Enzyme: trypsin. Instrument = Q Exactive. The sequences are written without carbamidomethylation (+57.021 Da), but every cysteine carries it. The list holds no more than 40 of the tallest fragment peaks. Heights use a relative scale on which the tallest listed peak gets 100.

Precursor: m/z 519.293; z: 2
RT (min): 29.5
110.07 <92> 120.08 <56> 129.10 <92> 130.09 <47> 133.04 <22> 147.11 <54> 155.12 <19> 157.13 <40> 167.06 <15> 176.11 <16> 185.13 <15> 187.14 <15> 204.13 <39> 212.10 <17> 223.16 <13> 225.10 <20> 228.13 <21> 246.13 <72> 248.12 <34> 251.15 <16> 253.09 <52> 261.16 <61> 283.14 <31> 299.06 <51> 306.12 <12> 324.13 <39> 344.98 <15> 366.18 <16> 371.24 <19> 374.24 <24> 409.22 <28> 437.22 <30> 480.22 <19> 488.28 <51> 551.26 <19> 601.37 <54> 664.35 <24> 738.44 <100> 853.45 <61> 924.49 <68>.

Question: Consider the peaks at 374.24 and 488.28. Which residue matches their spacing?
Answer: Delta = 114.04; match: asparagine (N) (residue mass 114.04).

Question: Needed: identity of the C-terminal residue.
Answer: The residue is lysine (K).

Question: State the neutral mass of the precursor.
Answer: Neutral mass = 2 × (m/z − 1.00728) = 1036.571 Da.

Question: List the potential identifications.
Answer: IADHLNLGGK
P(correct): 99%

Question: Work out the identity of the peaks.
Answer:
- y1, 147.11
- y2, 204.13
- y3, 261.16
- y4, 374.24
- y5, 488.28
- y6, 601.37
- y8, 853.45
- y9, 924.49
- b2, 185.13
- b4, 437.22
- b6, 664.35
- y1-H2O, 129.10
- y1-NH3, 130.09
- a2, 157.13
- a4, 409.22
- internal-HL-CO, 223.16
- internal-DH-CO, 225.10
- internal-LN, 228.13
- internal-HL, 251.15
- internal-DH, 253.09
- internal-ADH, 324.13
- internal-DHL, 366.18
- internal-DHLN, 480.22
- immonium H, 110.07

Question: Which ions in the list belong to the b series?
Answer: b2, b4 and b6.

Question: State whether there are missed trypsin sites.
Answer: No site was missed.

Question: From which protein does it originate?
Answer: Aldehyde-alcohol dehydrogenase (adhE, A0A0B7H3C5, Treponema phagedenis), residues 775 to 784.

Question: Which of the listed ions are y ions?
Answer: y1, y2, y3, y4, y5, y6, y8 and y9.